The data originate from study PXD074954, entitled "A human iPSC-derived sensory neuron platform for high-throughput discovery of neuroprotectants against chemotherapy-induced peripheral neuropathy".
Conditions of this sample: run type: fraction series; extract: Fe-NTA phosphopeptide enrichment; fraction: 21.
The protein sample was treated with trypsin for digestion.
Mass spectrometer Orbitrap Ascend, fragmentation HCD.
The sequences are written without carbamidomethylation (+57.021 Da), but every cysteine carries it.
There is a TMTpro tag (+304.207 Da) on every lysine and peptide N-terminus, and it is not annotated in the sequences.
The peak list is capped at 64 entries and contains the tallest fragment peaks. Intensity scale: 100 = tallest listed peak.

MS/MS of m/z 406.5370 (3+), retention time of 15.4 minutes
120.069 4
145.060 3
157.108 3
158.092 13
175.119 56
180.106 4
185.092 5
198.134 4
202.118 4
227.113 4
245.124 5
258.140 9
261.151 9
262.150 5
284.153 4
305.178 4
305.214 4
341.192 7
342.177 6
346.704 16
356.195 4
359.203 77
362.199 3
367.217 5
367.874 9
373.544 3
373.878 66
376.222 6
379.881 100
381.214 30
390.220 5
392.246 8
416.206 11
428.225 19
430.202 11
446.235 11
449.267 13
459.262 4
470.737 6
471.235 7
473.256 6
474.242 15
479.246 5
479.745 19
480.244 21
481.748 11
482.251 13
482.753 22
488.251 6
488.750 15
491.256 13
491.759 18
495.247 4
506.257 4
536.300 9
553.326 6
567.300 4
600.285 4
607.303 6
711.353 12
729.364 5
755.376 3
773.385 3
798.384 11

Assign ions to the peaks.
145.060	internal GS
157.108	y1-H2O
158.092	y1-NH3
175.119	y1
180.106	y3++
185.092	internal PS
245.124	y2-NH3
262.150	y2
305.214	whole tag
341.192	y3-H2O
342.177	y3-NH3
346.704	b4++
359.203	y3
373.878	precursor-H3PO4+++
381.214	b5-H3PO4++
392.246	b1
428.225	y4-H3PO4
430.202	b5++
449.267	b2
473.256	b7-H3PO4++
536.300	b3

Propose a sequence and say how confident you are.
SGSRS(ph)PSR
Confidence: confident

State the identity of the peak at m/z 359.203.
Peak at m/z 359.203, assigned y3: the last 3 residues (PSR), charge 1+.

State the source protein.
Transformer-2 protein homolog alpha (TRA2A, Q13595), residues 34 to 41 (other genes whose proteins hold it: 1).

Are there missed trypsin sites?
The missed-cleavage count is 1, with no cut after R4.

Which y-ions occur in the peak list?
y1, y2 and y3.